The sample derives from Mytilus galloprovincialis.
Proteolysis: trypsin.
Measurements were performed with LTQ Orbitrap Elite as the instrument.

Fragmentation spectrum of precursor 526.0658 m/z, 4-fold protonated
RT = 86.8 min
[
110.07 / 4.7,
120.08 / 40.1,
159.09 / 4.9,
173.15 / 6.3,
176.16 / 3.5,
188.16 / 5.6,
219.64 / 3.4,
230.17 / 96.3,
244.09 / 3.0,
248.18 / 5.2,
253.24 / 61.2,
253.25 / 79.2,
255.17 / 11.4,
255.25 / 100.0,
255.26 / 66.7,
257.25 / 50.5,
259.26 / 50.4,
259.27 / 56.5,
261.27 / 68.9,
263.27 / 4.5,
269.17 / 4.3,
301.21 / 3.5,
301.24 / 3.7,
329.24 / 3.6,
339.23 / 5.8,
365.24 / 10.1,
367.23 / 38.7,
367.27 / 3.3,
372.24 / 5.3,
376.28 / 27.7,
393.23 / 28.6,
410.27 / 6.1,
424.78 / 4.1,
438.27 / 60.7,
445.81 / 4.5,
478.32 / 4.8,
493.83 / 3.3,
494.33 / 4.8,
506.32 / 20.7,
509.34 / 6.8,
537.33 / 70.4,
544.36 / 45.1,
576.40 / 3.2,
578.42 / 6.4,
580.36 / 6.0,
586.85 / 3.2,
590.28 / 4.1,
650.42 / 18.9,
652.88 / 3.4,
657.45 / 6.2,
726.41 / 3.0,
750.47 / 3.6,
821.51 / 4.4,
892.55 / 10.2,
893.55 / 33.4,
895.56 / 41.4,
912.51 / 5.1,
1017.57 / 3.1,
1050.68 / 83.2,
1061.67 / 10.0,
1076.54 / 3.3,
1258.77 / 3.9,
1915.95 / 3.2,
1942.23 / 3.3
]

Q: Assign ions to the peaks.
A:
y1	376.28
y2++	367.27
y3++	424.78
y5	1061.67
y7++	652.88
y8++	726.41
b1	367.23
b2	438.27
b2++	219.64
b3	537.33
b3++	269.17
b4	650.42
b6	912.51
y6-NH3++	586.85
a1	339.23
a2	410.27
a3	509.34
imm H	110.07
imm F	120.08
whole tag	230.17

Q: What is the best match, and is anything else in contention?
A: (tmt)-HAVLFDQNVDK(tmt)K(tmt) 99%

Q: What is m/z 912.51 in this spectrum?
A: The peak at m/z 912.51 belongs to b6, i.e. the first 6 residues (HAVLFD), charge 1+.

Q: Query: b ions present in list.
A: b1, b2, b3, b4 and b6.

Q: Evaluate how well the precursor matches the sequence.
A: Theoretical m/z = 526.0648, thus error = +1.9 ppm.

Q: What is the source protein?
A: 2-oxoglutarate dehydrogenase, mitochondrial (MGAL_10B090584, A0A8B6D0A9), residues 661 to 672.